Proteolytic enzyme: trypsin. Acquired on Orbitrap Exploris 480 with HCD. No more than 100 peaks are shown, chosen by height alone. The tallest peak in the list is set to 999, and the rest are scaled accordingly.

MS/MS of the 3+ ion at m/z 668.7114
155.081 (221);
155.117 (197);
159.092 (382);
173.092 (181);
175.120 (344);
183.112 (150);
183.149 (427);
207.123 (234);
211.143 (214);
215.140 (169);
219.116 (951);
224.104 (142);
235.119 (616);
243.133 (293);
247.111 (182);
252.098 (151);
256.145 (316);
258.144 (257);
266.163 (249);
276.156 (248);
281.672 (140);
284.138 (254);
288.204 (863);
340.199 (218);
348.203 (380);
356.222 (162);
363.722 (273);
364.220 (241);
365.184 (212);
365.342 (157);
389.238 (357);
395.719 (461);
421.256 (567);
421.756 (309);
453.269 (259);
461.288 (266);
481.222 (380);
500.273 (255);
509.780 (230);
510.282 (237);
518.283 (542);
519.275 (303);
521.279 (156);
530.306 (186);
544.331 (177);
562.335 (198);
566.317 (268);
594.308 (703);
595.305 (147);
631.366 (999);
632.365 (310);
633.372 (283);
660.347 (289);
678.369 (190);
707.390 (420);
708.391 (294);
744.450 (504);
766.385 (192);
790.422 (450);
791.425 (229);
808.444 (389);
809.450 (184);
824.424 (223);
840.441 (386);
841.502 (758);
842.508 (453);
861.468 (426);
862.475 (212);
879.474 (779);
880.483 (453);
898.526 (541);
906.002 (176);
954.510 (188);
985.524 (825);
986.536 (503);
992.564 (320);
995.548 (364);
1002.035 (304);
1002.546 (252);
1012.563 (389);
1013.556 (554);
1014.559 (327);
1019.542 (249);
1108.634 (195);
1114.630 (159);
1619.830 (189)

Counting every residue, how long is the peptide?
18 residues long.

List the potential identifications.
M(+15.99)VPHLITALNGPLLELEK
Assignment confidence: 0.99

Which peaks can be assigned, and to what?
631.37 is y5, 219.12 is a2, 879.47 is b8, 841.50 is y7, 594.31 is b5, 235.12 is int. PH, 421.26 is y7^2, 518.28 is y4, 898.53 is y8, 744.45 is y6, 395.72 is b7-H2O^2, 842.51 is y7 13C, 880.48 is b8 13C, 790.42 is b7-H2O, 183.15 is int. PL-CO, 861.47 is b8-H2O, 707.39 is b6, 1012.56 is y9, 808.44 is b7, 481.22 is b4, 348.20 is int. PHL, 995.55 is y9-NH3, 389.24 is y3, 992.56 is b9, 632.37 is y5 13C, 421.76 is y7^2 13C, 708.39 is b6 13C, 243.13 is int. LE, 633.37 is int. PHLITA, 363.72 is y6-H2O^2, 461.29 is int. PHLI, 453.27 is int. PLLE, 258.14 is y2-H2O, 500.27 is y4-H2O, 276.16 is y2, 364.22 is y6-H2O^2 13C, 207.12 is int. PH-CO, 791.43 is b7-H2O 13C, 155.08 is int. GP, 211.14 is int. PL, 862.48 is b8-H2O 13C, 562.34 is int. PHLIT, 1108.63 is y10-NH3, 678.37 is b13-H2O^2, 530.31 is b5-CH4SO, 809.45 is b7 13C, 247.11 is b2, 173.09 is int. TA, 215.14 is int. IT, 183.11 is b2-CH4SO

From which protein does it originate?
Glutamate-cysteine ligase (gshA, Q1LRU8), residues 1 to 18.

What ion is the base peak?
Ion: y5. m/z: 631.366. Corresponds to the last 5 residues (LELEK), charge 1+.

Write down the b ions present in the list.
b2, b4, b5, b6, b7, b8 and b9.